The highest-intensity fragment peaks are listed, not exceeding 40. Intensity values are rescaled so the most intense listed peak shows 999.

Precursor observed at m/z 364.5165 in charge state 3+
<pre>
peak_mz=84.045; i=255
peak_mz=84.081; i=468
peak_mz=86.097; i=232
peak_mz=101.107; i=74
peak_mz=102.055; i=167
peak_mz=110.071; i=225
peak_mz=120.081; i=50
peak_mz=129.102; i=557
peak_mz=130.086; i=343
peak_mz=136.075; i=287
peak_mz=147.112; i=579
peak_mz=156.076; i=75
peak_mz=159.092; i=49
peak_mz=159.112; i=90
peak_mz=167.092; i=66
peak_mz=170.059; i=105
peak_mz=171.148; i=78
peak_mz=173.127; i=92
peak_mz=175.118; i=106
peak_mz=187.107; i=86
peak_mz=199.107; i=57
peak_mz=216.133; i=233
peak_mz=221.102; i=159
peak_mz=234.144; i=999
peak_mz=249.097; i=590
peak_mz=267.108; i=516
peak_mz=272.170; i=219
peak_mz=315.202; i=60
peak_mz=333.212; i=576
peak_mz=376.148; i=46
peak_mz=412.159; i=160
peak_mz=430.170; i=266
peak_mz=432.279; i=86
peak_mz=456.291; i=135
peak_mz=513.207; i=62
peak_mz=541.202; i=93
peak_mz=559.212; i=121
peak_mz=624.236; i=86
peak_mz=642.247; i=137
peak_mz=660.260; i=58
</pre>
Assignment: EHYETVVSK
P(correct): 0.99
PTMs: none
Calculated monoisotopic mass: 1090.5295 Da
Mass error: -1.7 ppm
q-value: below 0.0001
From protein: Si:dkeyp-113d7.4 protein (krt1-19e, Q1JQ08)
Protein's organism: Danio rerio
Peaks accounted for: 147.112 (y1); 234.144 (y2); 333.212 (y3); 432.279 (y4); 267.108 (b2); 430.170 (b3); 559.212 (b4); 660.260 (b5); 129.102 (y1-H2O); 130.086 (y1-NH3); 216.133 (y2-H2O); 315.202 (y3-H2O); 249.097 (b2-H2O); 412.159 (b3-H2O); 541.202 (b4-H2O); 642.247 (b5-H2O); 102.055 (a1); 159.112 (VS-CO internal); 187.107 (VS internal); 84.045 (E-H2O immonium); 84.081 (K-NH3 immonium); 101.107 (K immonium); 110.071 (H immonium); 136.075 (Y immonium)

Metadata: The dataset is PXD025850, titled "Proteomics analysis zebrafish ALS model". Organism of origin: Danio rerio. Larvae lysed, TCA/acetone precipitation, urea, DTT reduction, iodoacetamide alkylation, trypsin digestion, C18 ZipTip cleanup; Easy-nLC II nanoLC on C18 column coupled to Q Exactive, data-dependent top17, 140 min gradient. Sample details: material: whole larvae; time: 6 days post fertilization. Proteins were proteolysed with trypsin. Recorded on Q Exactive.